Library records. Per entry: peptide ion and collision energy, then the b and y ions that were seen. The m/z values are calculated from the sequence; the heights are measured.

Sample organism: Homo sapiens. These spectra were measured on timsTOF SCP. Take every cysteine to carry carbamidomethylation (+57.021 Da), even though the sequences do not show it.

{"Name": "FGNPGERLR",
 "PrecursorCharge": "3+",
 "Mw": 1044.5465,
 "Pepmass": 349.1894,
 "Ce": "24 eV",
 "x": [287.177, 288.203, 315.688, 364.214, 421.236, 444.304, 449.746, 630.368, 727.421],
 "abundance": [97, 36, 77, 100, 86, 44, 79, 34, 39],
 "ion": ["y4++", "y2", "y5++", "y6++", "y7++", "y3", "y8++", "y5", "y6"]}

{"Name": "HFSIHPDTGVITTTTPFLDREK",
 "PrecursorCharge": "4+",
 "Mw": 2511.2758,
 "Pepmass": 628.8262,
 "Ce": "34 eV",
 "x": [285.135, 311.658, 372.167, 417.698, 432.257, 452.748, 468.222, 485.251, 496.733, 503.272, 546.267, 547.283, 553.796, 602.809, 604.320, 622.310, 653.333, 660.367, 703.857, 789.430, 804.904, 807.436, 834.389, 839.954, 904.489, 992.458, 1005.536, 1091.527, 1106.584, 1207.632, 1305.659],
 "abundance": [29, 52, 25, 37, 31, 40, 54, 48, 69, 46, 100, 28, 32, 43, 29, 27, 3, 35, 32, 34, 25, 77, 20, 44, 64, 23, 40, 18, 6, 19, 21],
 "ion": ["b2", "b5++", "b3", "b7++", "y3", "y7++", "b8++", "b4", "b9++", "y8++", "b10++", "y4", "y9++", "b11++", "y10++", "b5", "b12++", "y5", "b13++", "y14++", "b15++", "y6", "b7", "y15++", "y7", "b9", "y8", "b10", "y9", "y10", "b12"]}

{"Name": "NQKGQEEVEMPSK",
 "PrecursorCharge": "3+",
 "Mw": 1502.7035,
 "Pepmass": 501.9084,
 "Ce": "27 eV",
 "x": [331.198, 407.688, 462.238, 591.281, 631.308, 690.349, 814.369, 819.392],
 "abundance": [47, 99, 45, 100, 75, 54, 64, 61],
 "ion": ["y3", "b7++", "y4", "y5", "y11++", "y6", "b7", "y7"]}

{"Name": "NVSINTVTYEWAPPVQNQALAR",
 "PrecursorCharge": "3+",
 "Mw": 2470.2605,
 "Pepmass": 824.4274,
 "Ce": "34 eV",
 "x": [214.119, 414.235, 528.278, 547.309, 582.828, 629.325, 672.379, 675.867, 728.394, 800.437, 829.441, 899.506, 996.559, 1093.611, 1121.547, 1378.664],
 "abundance": [27, 14, 15, 100, 20, 20, 23, 19, 27, 14, 7, 25, 29, 50, 27, 27],
 "ion": ["b2", "b4", "b5", "y10++", "y11++", "b6", "y6", "y12++", "b7", "y7", "b8", "y8", "y9", "y10", "b10", "b12"]}

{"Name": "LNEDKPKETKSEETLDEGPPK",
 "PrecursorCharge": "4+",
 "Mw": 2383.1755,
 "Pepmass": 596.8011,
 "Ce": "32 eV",
 "x": [228.134, 244.166, 321.658, 341.218, 398.240, 472.204, 527.282, 528.272, 592.320, 642.309, 665.330, 715.854, 755.393, 764.878, 815.402, 856.441, 871.944, 892.949, 929.457, 956.997, 985.484, 1014.510, 1114.526, 1201.558],
 "abundance": [41, 49, 54, 85, 73, 27, 56, 41, 31, 100, 71, 59, 59, 75, 51, 66, 52, 71, 80, 50, 19, 63, 47, 7],
 "ion": ["b2", "y2", "y6++", "y3", "y4", "b4", "y5", "b9++", "b10++", "y6", "y12++", "y13++", "y7", "b13++", "b14++", "y8", "b15++", "y16++", "b16++", "y17++", "y9", "y18++", "y10", "y11"]}

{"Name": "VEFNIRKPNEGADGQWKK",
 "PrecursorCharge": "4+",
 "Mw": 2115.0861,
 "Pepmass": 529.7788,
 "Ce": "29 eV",
 "x": [229.118, 275.208, 323.687, 376.187, 381.201, 416.719, 444.259, 445.230, 461.287, 490.230, 509.751, 549.806, 566.773, 589.346, 603.314, 614.328, 615.299, 642.838, 646.367, 678.357, 679.347, 735.870, 757.397, 761.394, 813.939, 828.410, 832.431, 870.961, 887.510, 889.453, 944.495, 1018.495, 1132.538, 1229.591],
 "abundance": [53, 43, 74, 46, 56, 58, 38, 61, 85, 48, 62, 51, 44, 37, 49, 64, 51, 43, 100, 39, 62, 75, 49, 67, 78, 57, 12, 37, 22, 63, 52, 40, 28, 19],
 "ion": ["b2", "y2", "y5++", "b3", "y6++", "y7++", "b7++", "y8++", "y3", "b4", "y9++", "b9++", "y10++", "y4", "b5", "b10++", "y11++", "b11++", "y5", "b12++", "y12++", "b13++", "y13++", "y6", "y14++", "b15++", "y7", "y15++", "b7", "y8", "y16++", "y9", "y10", "y11"]}

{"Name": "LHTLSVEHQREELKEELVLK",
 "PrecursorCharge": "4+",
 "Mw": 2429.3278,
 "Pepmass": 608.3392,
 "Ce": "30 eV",
 "x": [251.150, 260.197, 352.198, 359.265, 465.282, 472.349, 486.310, 552.314, 601.392, 665.847, 693.404, 730.435, 780.425, 825.962, 850.958, 858.529, 915.479, 1086.076],
 "abundance": [51, 49, 76, 70, 56, 43, 100, 50, 13, 73, 73, 68, 50, 62, 50, 30, 79, 61],
 "ion": ["b2", "y2", "b3", "y3", "b4", "y4", "y8++", "b5", "y5", "b11++", "y11++", "y6", "b7", "y13++", "b14++", "y7", "b15++", "b18++"]}

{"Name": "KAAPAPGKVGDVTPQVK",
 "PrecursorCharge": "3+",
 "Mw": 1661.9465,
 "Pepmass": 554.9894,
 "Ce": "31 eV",
 "x": [246.181, 271.176, 368.229, 422.232, 439.266, 471.293, 536.319, 572.340, 593.341, 596.838, 612.851, 671.409, 696.896, 709.394, 721.436, 732.414, 767.933, 786.436, 843.457, 942.525, 992.552, 1224.695],
 "abundance": [23, 97, 56, 44, 71, 71, 22, 31, 68, 55, 100, 64, 64, 62, 60, 61, 59, 62, 68, 57, 15, 42],
 "ion": ["y2", "b3", "b4", "y8++", "b5", "y4", "b6", "y5", "b7", "b13++", "y12++", "y6", "y14++", "b15++", "b8", "y15++", "y16++", "y7", "y8", "y9", "b11", "y12"]}

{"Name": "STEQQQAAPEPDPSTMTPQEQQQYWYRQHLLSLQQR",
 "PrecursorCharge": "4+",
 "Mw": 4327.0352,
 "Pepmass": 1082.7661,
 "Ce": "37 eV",
 "x": [446.188, 702.305, 773.342, 814.444, 844.380, 1070.475, 1088.064, 1282.555],
 "abundance": [71, 91, 18, 40, 52, 43, 18, 100],
 "ion": ["b4", "b6", "b7", "y12++", "b8", "b10", "y16++", "b12"]}

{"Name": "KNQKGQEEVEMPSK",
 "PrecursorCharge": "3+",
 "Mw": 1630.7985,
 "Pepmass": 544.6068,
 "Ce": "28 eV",
 "x": [234.145, 331.198, 462.238, 471.736, 499.299, 521.270, 556.320, 585.791, 591.281, 631.308, 690.349, 695.338, 752.359, 813.421, 819.392, 948.434],
 "abundance": [77, 100, 63, 51, 44, 74, 60, 89, 60, 69, 54, 52, 49, 55, 38, 46],
 "ion": ["y2", "y3", "y4", "b8++", "b4", "b9++", "b5", "b10++", "y5", "y11++", "y6", "y12++", "y13++", "b7", "y7", "y8"]}

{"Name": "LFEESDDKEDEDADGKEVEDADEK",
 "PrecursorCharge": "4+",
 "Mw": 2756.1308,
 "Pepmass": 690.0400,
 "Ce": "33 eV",
 "x": [261.160, 276.155, 560.262, 653.294, 706.289, 721.304, 775.329, 848.329, 934.400, 961.411, 1184.475],
 "abundance": [73, 63, 86, 100, 40, 65, 69, 66, 79, 67, 54],
 "ion": ["b2", "y2", "y10++", "y12++", "y6", "b6", "y14++", "b15++", "y8", "y17++", "y21++"]}

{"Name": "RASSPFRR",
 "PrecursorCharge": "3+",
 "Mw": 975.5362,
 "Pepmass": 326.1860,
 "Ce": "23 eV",
 "x": [228.146, 239.648, 288.174, 315.178, 331.220, 331.690, 375.206, 401.720, 402.210, 410.725, 478.288, 575.341, 646.331, 662.373, 749.405, 820.442],
 "abundance": [23, 21, 38, 37, 21, 46, 62, 53, 42, 100, 26, 25, 42, 30, 30, 21],
 "ion": ["b2", "y3++", "y4++", "b3", "y2", "y5++", "y6++", "b7++", "b4", "y7++", "y3", "y4", "b6", "y5", "y6", "y7"]}